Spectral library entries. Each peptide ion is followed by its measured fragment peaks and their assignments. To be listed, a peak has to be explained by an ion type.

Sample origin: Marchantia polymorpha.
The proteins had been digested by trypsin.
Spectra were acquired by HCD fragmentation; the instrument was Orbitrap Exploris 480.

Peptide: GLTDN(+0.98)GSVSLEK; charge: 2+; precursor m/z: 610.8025
129.102 [0.26] [y1-18]
130.086 [0.09] [y1-17]
143.118 [1.00] [a2]
147.113 [0.17] [y1]
171.113 [0.41] [b2]
173.128 [0.04] [internal-SL-28]
183.112 [0.09] [internal-SL-18]
189.087 [0.17] [internal-TD-28]
197.128 [0.04] [internal-LT-18]
199.071 [0.05] [internal-TD-18]
201.123 [0.13] [internal-SL]
215.139 [0.05] [internal-LT]
217.082 [0.16] [internal-TD]
243.134 [0.04] [internal-LE]
254.149 [0.04] [b3-18]
258.144 [0.10] [y2-18]
272.160 [0.08] [b3]
276.155 [0.10] [y2]
369.177 [0.04] [b4-18]
389.238 [0.08] [y3]
476.270 [0.24] [y4]
575.338 [0.07] [y5]
601.797 [0.04] [precursor-18(2+)]
602.297 [0.04] [precursor-18(2+) 13C]
662.371 [0.11] [y6]
719.393 [0.24] [y7]
816.411 [0.05] [y8-18]
834.419 [0.63] [y8]
931.438 [0.06] [y9-18]
949.445 [0.35] [y9]
1032.485 [0.06] [y10-18]
1050.493 [0.27] [y10]
Confidence in the match: 0.99

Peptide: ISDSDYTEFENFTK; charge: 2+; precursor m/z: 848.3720
120.081 [0.08] [F immonium]
129.102 [0.11] [y1-18]
130.086 [0.10] [y1-17]
136.075 [0.31] [Y immonium]
147.113 [0.17] [y1]
173.128 [0.59] [a2]
175.071 [0.13] [internal-SD-28]
183.113 [0.13] [b2-18]
185.056 [0.07] [internal-SD-18]
201.123 [0.50] [b2]
203.066 [0.44] [internal-SD]
230.149 [0.07] [y2-18]
231.097 [0.09] [internal-TE]
244.092 [0.06] [internal-EN]
248.160 [0.31] [y2]
251.102 [0.06] [internal-DY-28]
265.118 [0.06] [internal-YT]
272.087 [0.09] [internal-SDS-18]
277.118 [0.07] [internal-EF]
279.097 [0.05] [internal-DY]
290.098 [0.15] [internal-SDS]
298.139 [0.20] [b3-18]
300.082 [0.15] [internal-DSD-18]
316.150 [0.16] [b3]
318.092 [0.16] [internal-DSD]
366.129 [0.11] [internal-SDY]
378.165 [0.07] [internal-TEF]
391.161 [0.12] [internal-FEN]
395.228 [0.24] [y3]
403.182 [0.05] [b4]
405.124 [0.34] [internal-SDSD]
481.156 [0.05] [internal-DSDY]
492.246 [0.08] [y4-17]
500.198 [0.09] [b5-18]
509.271 [0.52] [y4]
518.209 [0.13] [b5]
620.303 [0.07] [y5-18]
638.314 [0.38] [y5]
785.381 [0.69] [y6]
896.413 [0.12] [y7-18]
914.425 [0.59] [y7]
997.462 [0.08] [y8-18]
998.454 [0.06] [y8-17]
1015.471 [1.00] [y8]
1160.518 [0.08] [y9-18]
1178.535 [0.55] [y9]
1293.562 [0.34] [y10]
1380.593 [0.32] [y11]
1477.602 [0.06] [y12-18]
1478.597 [0.08] [y12-17]
1495.619 [0.37] [y12]
1564.641 [0.11] [y13-18]
1582.652 [0.54] [y13]
Confidence in the match: 0.99

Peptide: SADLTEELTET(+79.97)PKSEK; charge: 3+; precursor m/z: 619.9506
129.102 [0.11] [y1-18]
130.086 [0.06] [y1-17]
131.081 [1.00] [a2]
147.113 [0.12] [y1]
159.076 [0.60] [b2]
187.144 [0.04] [internal-LT-28]
197.128 [0.06] [internal-LT-18]
201.123 [0.31] [internal-DL-28]
203.102 [0.18] [internal-TE-28]
213.086 [0.07] [internal-TE-18]
215.139 [0.11] [internal-LT]
226.155 [0.06] [internal-PK]
229.118 [0.14] [internal-DL]
231.097 [0.27] [internal-TE]
241.081 [0.04] [internal-EE-18]
258.145 [0.04] [y2-18]
259.092 [0.08] [internal-EE]
274.103 [0.67] [b3]
312.155 [0.09] [internal-DLT-18]
330.165 [0.06] [internal-DLT]
360.139 [0.21] [internal-TEE]
363.187 [0.13] [y3]
442.229 [0.04] [internal-PKSE]
451.233 [0.04] [y8-98(2+)]
473.223 [0.04] [internal-LTEE]
500.223 [0.06] [y8(2+)]
556.763 [0.04] [y9(2+)]
570.325 [0.06] [y5-18]
572.294 [0.04] [y10-98(2+)]
588.334 [0.39] [y5]
612.279 [0.04] [y10-18(2+)]
636.819 [0.04] [y11-98(2+)]
671.371 [0.18] [y6-98]
676.802 [0.04] [y11-18(2+)]
687.342 [0.10] [y12-98(2+)]
736.329 [0.06] [y12(2+)]
769.345 [0.06] [y6]
800.413 [0.08] [y7-98]
801.401 [0.06] [y14-98(2+)]
898.390 [0.06] [y7]
901.460 [0.18] [y8-98]
999.437 [0.25] [y8]
1014.546 [0.12] [y9-98]
1112.521 [0.11] [y9]
1143.586 [0.11] [y10-98]
1223.554 [0.06] [y10-18]
1241.565 [0.07] [y10]
1272.632 [0.04] [y11-98]
Confidence in the match: 0.99

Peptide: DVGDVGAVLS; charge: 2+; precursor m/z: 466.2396
187.108 [1.00] [a2]
215.103 [0.23] [b2]
219.134 [0.35] [y2]
228.134 [0.25] [internal-VGA]
272.124 [0.20] [b3]
343.161 [0.12] [internal-DVGA]
387.151 [0.17] [b4]
486.219 [0.15] [b5]
596.269 [0.15] [b7-18]
614.277 [0.51] [b7]
Confidence in the match: 0.99